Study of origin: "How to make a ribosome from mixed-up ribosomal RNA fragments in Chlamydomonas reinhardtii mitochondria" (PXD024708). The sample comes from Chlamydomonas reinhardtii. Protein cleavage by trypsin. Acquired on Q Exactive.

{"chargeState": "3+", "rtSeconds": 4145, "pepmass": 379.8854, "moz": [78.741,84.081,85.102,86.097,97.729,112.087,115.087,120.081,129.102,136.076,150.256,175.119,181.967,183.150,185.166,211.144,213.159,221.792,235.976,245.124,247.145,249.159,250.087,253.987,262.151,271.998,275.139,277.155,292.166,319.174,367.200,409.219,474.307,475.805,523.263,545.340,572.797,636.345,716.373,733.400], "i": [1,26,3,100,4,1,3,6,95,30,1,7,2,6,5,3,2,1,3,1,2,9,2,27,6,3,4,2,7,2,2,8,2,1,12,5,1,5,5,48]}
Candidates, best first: {"LYKPLNFSR": "99%"}
Modifications: none
Molecular formula: C54H84N14O13
Error: +0.1 ppm
Explained intensity: 62%
Cleavages seen: 7 of 8
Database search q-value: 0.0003
Source protein: Uncharacterized protein (CHLRE_16g684950v5, A8IS96)
Location: 64-72
Protein's organism: Chlamydomonas reinhardtii
Measured neutral mass: 1136.634 Da
Residues the ladder does not order: L1-Y2
Marked peaks: [(175.119, "y(1)"), (262.151, "y(2)"), (409.219, "y(3)"), (523.263, "y(4)"), (636.345, "y(5)"), (733.400, "y(6)"), (367.200, "y(6)(2+)"), (277.155, "b(2)"), (245.124, "y(2)-NH3"), (716.373, "y(6)-NH3"), (249.159, "a(2)"), (183.150, "int. PL-CO"), (211.144, "int. PL"), (292.166, "int. YK"), (84.081, "immonium K-NH3"), (86.097, "immonium L/I"), (112.087, "immonium R-NH3"), (120.081, "immonium F"), (136.076, "immonium Y")]